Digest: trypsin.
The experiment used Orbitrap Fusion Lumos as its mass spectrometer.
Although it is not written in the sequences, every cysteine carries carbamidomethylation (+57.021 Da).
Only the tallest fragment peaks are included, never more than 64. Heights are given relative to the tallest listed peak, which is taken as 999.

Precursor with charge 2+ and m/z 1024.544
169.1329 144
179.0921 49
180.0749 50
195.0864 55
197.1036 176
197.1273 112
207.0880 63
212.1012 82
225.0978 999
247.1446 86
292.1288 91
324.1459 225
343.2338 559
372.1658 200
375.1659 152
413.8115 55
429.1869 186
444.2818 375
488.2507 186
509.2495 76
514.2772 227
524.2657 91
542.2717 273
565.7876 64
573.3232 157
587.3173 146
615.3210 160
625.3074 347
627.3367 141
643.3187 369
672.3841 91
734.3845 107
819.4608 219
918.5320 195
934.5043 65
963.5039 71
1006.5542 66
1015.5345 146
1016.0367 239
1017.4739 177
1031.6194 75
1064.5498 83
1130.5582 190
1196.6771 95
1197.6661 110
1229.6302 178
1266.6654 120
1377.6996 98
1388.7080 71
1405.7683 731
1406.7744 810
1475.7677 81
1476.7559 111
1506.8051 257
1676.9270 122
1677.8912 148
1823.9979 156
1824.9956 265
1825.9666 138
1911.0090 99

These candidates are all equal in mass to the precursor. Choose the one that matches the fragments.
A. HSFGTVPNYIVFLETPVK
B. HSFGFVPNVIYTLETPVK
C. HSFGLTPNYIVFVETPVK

C = HSFGLTPNYIVFVETPVK.

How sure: secure, 99%
Peak identities: 225.0978 b2; 1406.7744 y12 isotope; 1405.7683 y12; 343.2338 y3; 444.2818 y4; 643.3187 b6; 625.3074 b6-18; 542.2717 b5; 1824.9956 y16 isotope; 1506.8051 y13; 1016.0367 precursor-17^2+; 514.2772 a5; 819.4608 y7; 372.1658 b3; 918.5320 y8; 1130.5582 b10; 429.1869 b4; 488.2507 internal-PNYI; 1229.6302 b11; 1017.4739 b9; 197.1036 a2; 615.3210 b11^2+; 573.3232 y5; 1823.9979 y16; 375.1659 internal-PNY; 1015.5345 precursor-18^2+; 587.3173 internal-PNYIV; 169.1329 internal-PV-28; 1676.9270 y15; 197.1273 internal-PV; 734.3845 internal-PNYIVF; 1911.0090 y17; 292.1288 internal-SFG; 672.3841 y6; 524.2657 b5-18; 247.1446 internal-VF; 212.1012 internal-PN; 1475.7677 b13; 509.2495 b9^2+; 1031.6194 y9; 565.7876 b10^2+; 207.0880 b2-18